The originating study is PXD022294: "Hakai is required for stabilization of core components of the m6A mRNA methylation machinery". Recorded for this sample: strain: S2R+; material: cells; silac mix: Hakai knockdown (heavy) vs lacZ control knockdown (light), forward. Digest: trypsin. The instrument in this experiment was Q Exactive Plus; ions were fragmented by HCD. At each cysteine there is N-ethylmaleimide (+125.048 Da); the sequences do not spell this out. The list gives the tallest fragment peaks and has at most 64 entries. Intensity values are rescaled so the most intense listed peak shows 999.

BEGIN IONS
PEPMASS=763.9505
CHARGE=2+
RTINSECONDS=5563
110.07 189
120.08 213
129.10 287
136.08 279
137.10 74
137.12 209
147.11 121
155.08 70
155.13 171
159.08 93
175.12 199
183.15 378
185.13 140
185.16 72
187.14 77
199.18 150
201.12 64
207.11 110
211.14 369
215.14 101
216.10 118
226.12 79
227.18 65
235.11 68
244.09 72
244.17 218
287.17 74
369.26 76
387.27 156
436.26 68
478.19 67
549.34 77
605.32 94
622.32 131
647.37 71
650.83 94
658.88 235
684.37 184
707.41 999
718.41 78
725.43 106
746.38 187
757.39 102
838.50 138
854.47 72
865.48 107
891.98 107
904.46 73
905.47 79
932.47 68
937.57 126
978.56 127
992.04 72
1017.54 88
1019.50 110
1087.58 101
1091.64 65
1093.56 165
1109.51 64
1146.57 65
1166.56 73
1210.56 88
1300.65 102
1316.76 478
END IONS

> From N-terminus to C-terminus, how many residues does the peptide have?
13 residues in total.

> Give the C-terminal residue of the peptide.
Lysine, K.

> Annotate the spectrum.
110.07: imm(H)
120.08: imm(F)
137.12: y1-H2O
155.13: y1
183.15: a2
211.14: b2
436.26: b4
549.34: b5
605.32: y5
658.88: y11^2+
707.41: y12^2+
718.41: y6
865.48: y7
978.56: y8
1091.64: y9
1316.76: y11

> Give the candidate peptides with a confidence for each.
LPPQLLFIHQGQK[Label:13C(6)15N(2)]
Confidence: 0.99

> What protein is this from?
Glutamate-rich WD repeat-containing protein 1 (l(2)09851, Q8SYL1), residues 413 to 425.

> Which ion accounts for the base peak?
The annotation at m/z 707.41 is y12^2+, which stands for the last 12 residues (PPQLLFIHQGQK), charge 2+.